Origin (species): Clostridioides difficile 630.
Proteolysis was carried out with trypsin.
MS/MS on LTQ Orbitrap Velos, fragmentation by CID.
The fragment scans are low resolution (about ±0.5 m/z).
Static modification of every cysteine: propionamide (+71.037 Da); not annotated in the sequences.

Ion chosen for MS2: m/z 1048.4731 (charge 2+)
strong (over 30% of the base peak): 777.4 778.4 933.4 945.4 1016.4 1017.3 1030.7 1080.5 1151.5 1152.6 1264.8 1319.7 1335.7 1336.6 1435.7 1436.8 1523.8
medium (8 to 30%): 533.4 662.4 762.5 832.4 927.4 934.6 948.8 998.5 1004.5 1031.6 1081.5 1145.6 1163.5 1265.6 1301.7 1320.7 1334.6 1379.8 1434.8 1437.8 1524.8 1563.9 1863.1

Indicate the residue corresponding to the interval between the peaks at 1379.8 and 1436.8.
The gap is 57.0, which matches glycine (G), residue mass 57.0.

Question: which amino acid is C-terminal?
Lysine (K)

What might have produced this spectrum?
* SIDEQSGDIAM[Oxidation]GVDEGLESK - 99%

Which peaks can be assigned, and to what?
533.4: y5
662.4: y6
777.4: y7
933.4: y9
1080.5: y10
1151.5: y11
1264.8: y12
1379.8: y13
1436.8: y14
1523.8: y15
762.5: y15^2+
948.8: y18^2+
832.4: b8
945.4: b9
1016.4: b10
1163.5: b11
1319.7: b13
1434.8: b14
1563.9: b15
1863.1: b18
927.4: b9-H2O
998.5: b10-H2O
1145.6: b11-H2O
1301.7: b13-H2O
778.4: y7 iso1
934.6: y9 iso1
1081.5: y10 iso1
1152.6: y11 iso1
1265.6: y12 iso1
1320.7: b13 iso1
1437.8: y14 iso1
1524.8: y15 iso1

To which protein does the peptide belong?
S-adenosylmethionine synthase (metK, Q18CL7), residues 95 to 114.

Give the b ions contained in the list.
b8, b9, b10, b11, b13, b14, b15 and b18.